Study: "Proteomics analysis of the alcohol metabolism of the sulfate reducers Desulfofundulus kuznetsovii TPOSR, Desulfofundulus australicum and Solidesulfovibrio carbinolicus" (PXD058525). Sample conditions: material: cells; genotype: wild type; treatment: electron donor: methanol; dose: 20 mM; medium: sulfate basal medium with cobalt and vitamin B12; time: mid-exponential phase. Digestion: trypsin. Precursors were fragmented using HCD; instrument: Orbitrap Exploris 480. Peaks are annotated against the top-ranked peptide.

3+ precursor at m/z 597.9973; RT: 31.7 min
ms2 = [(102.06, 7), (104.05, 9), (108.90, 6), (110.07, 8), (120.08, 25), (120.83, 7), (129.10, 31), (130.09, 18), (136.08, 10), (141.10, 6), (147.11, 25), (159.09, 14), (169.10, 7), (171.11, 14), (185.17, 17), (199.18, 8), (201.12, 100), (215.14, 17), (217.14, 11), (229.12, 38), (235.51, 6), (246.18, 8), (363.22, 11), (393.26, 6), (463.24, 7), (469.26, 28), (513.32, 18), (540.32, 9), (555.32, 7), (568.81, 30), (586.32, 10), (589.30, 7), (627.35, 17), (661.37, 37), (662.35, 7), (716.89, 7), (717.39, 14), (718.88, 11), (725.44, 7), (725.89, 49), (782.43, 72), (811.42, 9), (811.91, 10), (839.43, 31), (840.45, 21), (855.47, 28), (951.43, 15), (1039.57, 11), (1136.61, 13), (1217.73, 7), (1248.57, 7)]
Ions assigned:
147.11	y(1) +K
246.18	y(2) +V
540.32	y(4) +FF
725.44	y(6) +GK
363.22	y(6)(2+)
469.26	y(8)(2+) +PD
661.37	y(11)(2+) +LRD
725.89	y(12)(2+) +E
782.43	y(13)(2+) +L
229.12	b(2) +DL
855.47	b(7)
129.10	y(1)-H2O
130.09	y(1)-NH3
716.89	y(12)-H2O(2+)
717.39	y(12)-NH3(2+)
201.12	a(2)
102.06	Imm-E
120.08	Imm-F
Plausible peptides:
1. DLLELRDPDGKFFVK | 0.99
Formula: C83H130N20O24
Calculated mass: 1790.9567 Da
Matched intensity: 57%
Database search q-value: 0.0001
Protein: Histidine kinase (C3Y92_15635, A0A4P6HMX2)
Residues: 90-104
Order not fixed by the main ion series: D1-L2, L5-D7, P8-D9, G10-K11